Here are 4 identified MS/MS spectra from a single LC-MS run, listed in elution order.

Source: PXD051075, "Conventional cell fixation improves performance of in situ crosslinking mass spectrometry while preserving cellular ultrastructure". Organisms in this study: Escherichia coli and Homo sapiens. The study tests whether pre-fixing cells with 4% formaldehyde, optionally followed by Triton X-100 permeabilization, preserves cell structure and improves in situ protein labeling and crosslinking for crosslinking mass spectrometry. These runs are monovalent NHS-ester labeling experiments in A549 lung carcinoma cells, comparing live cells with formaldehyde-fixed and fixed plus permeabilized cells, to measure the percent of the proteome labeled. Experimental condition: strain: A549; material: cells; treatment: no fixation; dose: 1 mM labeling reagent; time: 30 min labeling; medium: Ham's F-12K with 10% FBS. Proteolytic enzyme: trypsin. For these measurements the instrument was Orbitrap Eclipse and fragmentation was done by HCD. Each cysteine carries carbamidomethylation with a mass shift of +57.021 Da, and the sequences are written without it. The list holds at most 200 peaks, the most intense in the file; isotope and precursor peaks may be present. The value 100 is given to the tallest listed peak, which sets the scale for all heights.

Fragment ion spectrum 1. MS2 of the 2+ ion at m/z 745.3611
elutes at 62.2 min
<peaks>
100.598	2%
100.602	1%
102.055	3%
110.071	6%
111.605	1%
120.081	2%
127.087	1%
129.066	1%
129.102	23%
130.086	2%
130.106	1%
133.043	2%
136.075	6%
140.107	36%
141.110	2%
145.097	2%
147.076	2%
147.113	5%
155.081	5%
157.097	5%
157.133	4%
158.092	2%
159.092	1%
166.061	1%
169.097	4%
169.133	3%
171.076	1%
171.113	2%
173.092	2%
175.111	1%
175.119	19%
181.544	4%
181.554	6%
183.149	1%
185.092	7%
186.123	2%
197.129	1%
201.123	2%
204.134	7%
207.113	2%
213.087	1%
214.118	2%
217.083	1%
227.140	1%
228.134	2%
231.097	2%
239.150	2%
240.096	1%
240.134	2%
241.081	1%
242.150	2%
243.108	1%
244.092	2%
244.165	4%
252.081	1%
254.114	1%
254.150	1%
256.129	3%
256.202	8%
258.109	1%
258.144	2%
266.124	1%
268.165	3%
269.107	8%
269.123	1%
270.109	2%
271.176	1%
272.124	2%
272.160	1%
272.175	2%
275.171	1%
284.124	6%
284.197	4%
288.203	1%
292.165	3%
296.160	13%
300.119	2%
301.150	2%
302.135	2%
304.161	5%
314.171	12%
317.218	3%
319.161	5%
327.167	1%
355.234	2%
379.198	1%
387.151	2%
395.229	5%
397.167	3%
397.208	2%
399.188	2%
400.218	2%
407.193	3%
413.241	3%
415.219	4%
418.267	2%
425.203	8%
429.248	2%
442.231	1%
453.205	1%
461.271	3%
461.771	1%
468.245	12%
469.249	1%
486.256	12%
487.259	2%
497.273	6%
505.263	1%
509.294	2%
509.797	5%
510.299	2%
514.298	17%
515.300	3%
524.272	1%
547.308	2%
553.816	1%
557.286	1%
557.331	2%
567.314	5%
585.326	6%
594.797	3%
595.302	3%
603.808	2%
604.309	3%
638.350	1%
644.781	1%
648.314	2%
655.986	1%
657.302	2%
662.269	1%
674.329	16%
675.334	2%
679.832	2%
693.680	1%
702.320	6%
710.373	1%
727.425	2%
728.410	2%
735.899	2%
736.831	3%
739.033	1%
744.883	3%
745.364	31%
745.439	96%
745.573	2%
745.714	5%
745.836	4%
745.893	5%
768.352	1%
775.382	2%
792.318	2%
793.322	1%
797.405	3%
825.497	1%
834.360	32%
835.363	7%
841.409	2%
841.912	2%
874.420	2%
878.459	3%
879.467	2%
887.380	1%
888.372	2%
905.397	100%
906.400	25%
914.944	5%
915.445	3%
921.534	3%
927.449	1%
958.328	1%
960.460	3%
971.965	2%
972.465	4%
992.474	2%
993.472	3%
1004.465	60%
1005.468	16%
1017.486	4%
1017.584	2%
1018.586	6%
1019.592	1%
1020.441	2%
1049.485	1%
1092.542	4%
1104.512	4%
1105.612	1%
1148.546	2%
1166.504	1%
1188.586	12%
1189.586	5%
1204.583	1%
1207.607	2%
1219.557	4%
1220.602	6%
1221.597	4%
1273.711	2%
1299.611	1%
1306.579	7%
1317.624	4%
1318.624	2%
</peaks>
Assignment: ATEK(+56.03)VACCPLER - very likely
Formula: C61H104N18O21S2
Theoretical neutral mass: 1488.7065 Da
Cleavages seen: 9 of 11
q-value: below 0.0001
Species: Homo sapiens
Peaks accounted for:
imm(E)	102.06
imm(C(cam))	133.04
a2	145.10
b2-H2O	155.08
y1-NH3	158.09
VA internal	171.11
b2	173.09
y1	175.12
TE-H2O internal	213.09
TE internal	231.10
K(+56.03)V-CO internal	256.20
b3-H2O	284.12
K(+56.03)V internal	284.20
EK(+56.03)-H2O internal	296.16
b3	302.14
y2	304.16
EK(+56.03) internal	314.17
K(+56.03)VA internal	355.23
EK(+56.03)V-H2O internal	395.23
TEK(+56.03)-H2O internal	397.21
y3-NH3	400.22
EK(+56.03)V internal	413.24
TEK(+56.03) internal	415.22
y7++	453.21
b4-H2O	468.25
b4-H2O 13C	469.25
b4	486.26
b4 13C	487.26
y4-NH3	497.27
y4	514.30
y4 13C	515.30
a5	557.33
b5-H2O	567.31
b5	585.33
y9++	594.80
y9++ 13C	595.30
b6-H2O	638.35
y5-NH3	657.30
y5	674.33
y5 13C	675.33
prec++	745.36
y6	834.36
y6 13C	835.36
y7-H2O	887.38
y7-NH3	888.37
y7	905.40
y7 13C	906.40
y8	1004.47
y8 13C	1005.47
y9	1188.59
y9 13C	1189.59
y10-H2O	1299.61
y10	1317.62
y10 13C	1318.62

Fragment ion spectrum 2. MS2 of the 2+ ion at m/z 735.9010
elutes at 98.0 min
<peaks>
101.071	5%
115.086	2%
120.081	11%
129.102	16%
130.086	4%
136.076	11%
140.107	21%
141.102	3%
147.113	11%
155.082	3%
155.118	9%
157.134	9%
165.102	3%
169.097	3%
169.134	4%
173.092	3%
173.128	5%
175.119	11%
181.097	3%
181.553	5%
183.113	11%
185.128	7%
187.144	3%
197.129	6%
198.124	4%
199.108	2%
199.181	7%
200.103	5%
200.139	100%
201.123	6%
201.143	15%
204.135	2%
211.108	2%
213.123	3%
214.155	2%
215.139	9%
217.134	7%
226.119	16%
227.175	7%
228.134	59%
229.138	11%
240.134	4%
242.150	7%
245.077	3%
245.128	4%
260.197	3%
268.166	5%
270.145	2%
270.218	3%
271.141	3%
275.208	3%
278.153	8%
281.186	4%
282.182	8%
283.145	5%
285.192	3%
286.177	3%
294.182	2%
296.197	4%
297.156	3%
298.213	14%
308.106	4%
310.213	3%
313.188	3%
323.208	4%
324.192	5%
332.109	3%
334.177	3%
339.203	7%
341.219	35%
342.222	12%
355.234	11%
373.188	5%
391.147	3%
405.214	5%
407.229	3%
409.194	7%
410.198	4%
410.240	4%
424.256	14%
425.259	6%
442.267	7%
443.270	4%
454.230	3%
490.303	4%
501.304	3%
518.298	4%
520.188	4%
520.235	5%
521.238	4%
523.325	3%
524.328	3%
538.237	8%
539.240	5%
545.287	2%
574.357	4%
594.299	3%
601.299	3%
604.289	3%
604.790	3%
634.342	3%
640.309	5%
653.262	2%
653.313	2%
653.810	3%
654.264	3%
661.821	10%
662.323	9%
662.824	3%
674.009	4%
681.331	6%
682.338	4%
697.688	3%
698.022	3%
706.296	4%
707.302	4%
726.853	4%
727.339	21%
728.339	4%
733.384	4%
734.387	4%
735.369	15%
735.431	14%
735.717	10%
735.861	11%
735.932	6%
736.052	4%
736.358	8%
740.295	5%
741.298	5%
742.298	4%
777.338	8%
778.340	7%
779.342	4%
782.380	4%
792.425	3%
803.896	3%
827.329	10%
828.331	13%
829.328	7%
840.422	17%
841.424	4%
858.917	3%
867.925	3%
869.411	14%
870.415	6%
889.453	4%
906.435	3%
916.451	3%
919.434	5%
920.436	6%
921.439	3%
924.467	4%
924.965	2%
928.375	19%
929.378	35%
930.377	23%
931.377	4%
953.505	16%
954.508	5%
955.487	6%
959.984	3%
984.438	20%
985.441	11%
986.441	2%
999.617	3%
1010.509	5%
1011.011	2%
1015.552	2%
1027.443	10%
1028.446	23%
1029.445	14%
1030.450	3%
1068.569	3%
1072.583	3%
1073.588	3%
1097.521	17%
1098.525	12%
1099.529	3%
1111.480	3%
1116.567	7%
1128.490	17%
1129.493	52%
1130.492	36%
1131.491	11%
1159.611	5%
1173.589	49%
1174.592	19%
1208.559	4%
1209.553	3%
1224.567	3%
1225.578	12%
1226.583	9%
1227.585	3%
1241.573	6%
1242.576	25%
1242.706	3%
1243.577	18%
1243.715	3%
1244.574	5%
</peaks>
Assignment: LK(+56.03)GYLISGSSYAR - very likely
Formula: C67H107N17O20
Theoretical neutral mass: 1469.7878 Da
Cleavages seen: 7 of 12
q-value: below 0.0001
Species: Homo sapiens
Peaks accounted for:
imm(Y)	136.08
y1	175.12
a2	270.22
b2-NH3	281.19
b2	298.21
b3	355.23
a4	490.30
b4	518.30
y6	640.31
y7	727.34
y7 13C	728.34
y8	840.42
y8 13C	841.42
y9	953.51
y9 13C	954.51
y10	1116.57
y11	1173.59
y11 13C	1174.59

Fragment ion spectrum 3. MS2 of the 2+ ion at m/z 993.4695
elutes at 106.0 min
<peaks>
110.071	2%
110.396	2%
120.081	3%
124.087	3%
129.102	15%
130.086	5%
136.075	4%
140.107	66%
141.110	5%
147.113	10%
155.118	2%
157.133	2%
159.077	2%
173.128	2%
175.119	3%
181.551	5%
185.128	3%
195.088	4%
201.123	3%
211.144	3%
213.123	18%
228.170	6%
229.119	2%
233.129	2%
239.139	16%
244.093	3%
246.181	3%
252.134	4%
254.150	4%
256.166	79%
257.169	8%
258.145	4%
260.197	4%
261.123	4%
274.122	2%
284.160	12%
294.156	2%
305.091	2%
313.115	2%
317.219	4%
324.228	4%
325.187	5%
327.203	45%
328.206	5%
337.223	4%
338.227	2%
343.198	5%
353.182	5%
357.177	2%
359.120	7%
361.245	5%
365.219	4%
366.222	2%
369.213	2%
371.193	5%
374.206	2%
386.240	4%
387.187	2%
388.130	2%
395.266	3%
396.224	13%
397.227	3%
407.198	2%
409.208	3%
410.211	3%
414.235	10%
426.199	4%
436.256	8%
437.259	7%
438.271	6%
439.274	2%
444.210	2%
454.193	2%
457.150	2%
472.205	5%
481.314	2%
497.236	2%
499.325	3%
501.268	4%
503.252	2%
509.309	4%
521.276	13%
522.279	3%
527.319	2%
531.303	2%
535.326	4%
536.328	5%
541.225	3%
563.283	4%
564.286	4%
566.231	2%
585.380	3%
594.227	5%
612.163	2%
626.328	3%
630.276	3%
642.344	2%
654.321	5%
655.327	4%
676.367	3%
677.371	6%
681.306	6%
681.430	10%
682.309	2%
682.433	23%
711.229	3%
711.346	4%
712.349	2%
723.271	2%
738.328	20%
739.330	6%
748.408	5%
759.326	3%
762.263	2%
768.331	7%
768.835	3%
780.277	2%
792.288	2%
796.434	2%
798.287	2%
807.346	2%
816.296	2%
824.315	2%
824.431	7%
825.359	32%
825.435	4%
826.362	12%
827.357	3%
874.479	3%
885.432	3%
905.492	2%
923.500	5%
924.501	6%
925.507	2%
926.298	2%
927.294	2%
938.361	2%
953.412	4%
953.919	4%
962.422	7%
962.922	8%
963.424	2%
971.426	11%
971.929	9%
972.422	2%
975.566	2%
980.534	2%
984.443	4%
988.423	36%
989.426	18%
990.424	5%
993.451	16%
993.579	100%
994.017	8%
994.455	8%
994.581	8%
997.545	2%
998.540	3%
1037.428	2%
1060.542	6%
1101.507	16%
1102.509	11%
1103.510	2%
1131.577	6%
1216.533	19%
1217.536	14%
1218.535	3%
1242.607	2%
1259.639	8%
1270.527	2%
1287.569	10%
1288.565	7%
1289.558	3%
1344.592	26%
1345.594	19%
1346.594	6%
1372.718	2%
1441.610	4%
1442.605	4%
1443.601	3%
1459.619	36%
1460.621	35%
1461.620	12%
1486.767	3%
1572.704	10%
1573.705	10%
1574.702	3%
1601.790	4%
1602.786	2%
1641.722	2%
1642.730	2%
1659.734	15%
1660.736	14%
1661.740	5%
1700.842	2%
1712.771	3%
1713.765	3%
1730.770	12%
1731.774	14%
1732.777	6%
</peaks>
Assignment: AK(+56.03)ASLN(+0.98)GADIYSGCCTLK - very likely
Formula: C83H136N22O30S2
Theoretical neutral mass: 1984.9234 Da
Cleavages seen: 16 of 17
Species: Homo sapiens
Peaks accounted for:
y1-H2O	129.10
y1-NH3	130.09
imm(Y)	136.08
y1	147.11
AS internal	159.08
SL-CO internal	173.13
SL internal	201.12
a2	228.17
LN(+0.98) internal	229.12
b2-NH3	239.14
N(+0.98)GA internal	244.09
b2	256.17
b2 13C	257.17
y2	260.20
SGC internal	305.09
K(+56.03)AS-H2O internal	325.19
b3	327.20
b3 13C	328.21
K(+56.03)AS internal	343.20
LN(+0.98)GA internal	357.18
N(+0.98)GAD internal	359.12
y3	361.25
a4	386.24
ASLN(+0.98) internal	387.19
b4-H2O	396.22
b4-H2O 13C	397.23
b4	414.24
a5	499.33
b5-H2O	509.31
y4	521.28
y4 13C	522.28
b5	527.32
b6	642.34
y5	681.31
y5 13C	682.31
y6	738.33
y6 13C	739.33
y7-H2O	807.35
y7	825.36
y7 13C	826.36
b9	885.43
y8	988.42
y8 13C	989.43
y8 13C2	990.42
y9	1101.51
y9 13C	1102.51
y9 13C2	1103.51
y10	1216.53
y10 13C	1217.54
y10 13C2	1218.54
y11	1287.57
y11 13C	1288.57
y11 13C2	1289.56
y12	1344.59
y12 13C	1345.59
y12 13C2	1346.59
y13-H2O	1441.61
y13-H2O 13C	1442.61
y13-H2O 13C2	1443.60
y13	1459.62
y13 13C	1460.62
y13 13C2	1461.62
y14	1572.70
y14 13C	1573.71
y14 13C2	1574.70
y15-H2O	1641.72
y15-H2O 13C	1642.73
y15	1659.73
y15 13C	1660.74
y15 13C2	1661.74
y16-H2O	1712.77
y16-H2O 13C	1713.77
y16	1730.77
y16 13C	1731.77
y16 13C2	1732.78

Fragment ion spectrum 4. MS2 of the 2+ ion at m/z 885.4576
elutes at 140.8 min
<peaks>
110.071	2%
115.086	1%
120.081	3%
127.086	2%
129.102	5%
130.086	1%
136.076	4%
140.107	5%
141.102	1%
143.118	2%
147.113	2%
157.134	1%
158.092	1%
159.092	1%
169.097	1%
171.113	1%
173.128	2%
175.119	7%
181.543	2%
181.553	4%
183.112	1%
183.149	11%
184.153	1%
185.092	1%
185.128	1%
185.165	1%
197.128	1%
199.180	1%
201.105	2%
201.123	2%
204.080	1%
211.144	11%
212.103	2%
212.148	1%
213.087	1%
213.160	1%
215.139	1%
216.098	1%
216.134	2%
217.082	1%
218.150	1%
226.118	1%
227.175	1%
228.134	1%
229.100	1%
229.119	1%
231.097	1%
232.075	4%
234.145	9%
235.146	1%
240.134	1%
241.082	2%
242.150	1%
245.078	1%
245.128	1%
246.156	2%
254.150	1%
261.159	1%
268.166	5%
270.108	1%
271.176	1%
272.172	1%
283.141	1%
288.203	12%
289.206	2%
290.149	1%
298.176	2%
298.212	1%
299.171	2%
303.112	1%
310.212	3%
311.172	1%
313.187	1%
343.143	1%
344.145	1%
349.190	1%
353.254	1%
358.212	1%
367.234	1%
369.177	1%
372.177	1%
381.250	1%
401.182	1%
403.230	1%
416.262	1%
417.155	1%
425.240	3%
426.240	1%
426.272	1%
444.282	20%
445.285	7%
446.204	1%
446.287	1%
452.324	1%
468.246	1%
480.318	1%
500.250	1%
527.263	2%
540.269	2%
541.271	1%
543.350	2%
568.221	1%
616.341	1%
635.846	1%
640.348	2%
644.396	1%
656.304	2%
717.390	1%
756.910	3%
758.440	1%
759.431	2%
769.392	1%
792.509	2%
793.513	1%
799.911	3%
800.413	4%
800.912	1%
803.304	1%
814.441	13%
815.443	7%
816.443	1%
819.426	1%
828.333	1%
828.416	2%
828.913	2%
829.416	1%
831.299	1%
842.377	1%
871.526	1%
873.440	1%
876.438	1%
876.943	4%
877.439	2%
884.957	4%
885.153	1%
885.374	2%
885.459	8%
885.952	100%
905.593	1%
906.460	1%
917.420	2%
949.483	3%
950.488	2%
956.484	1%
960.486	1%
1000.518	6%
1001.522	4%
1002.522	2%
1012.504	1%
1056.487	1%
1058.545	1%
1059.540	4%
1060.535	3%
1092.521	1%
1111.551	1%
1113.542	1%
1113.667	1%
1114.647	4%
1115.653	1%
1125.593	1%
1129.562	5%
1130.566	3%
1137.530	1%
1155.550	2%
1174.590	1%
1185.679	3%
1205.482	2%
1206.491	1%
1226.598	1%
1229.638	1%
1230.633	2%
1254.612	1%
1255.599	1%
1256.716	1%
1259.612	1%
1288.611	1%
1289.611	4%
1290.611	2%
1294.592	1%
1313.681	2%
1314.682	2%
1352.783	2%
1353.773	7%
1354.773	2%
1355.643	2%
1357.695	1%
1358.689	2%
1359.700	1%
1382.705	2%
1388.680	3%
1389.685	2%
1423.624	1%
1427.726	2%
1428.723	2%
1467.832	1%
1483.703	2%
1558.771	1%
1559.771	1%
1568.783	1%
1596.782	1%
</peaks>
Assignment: LPMNK(+56.03)EWPSNLDLR selected as M+1 - very likely
Formula: C79H125N21O23S
Theoretical neutral mass: 1767.8978 Da
Cleavages seen: 11 of 13
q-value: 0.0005
Species: Homo sapiens
Peaks accounted for:
y1-NH3	158.09
imm(W)	159.09
y1	175.12
a2	183.15
a2 13C	184.15
b2	211.14
b2 13C	212.15
y2-NH3	271.18
y2	288.20
y2 13C	289.21
PMN internal	343.14
y3	403.23
K(+56.03)EW internal	500.25
PMNK(+56.03) internal	527.26
b5	640.35
PMNK(+56.03)E internal	656.30
y6	717.39
b6	769.39
y7	814.44
y7 13C	815.44
y7 13C2	816.44
y13++	828.42
y13++ 13C	828.91
y13++ 13C2	829.42
prec-NH3++	876.44
prec-NH3++ 13C	876.94
prec-NH3++ 13C2	877.44
prec++	884.96
prec++ 13C	885.46
y8	1000.52
y8 13C	1001.52
y8 13C2	1002.52
y9-H2O	1111.55
y9	1129.56
y9 13C	1130.57
y10	1313.68
y10 13C	1314.68
y11	1427.73
y11 13C	1428.72
y12	1558.77
y12 13C	1559.77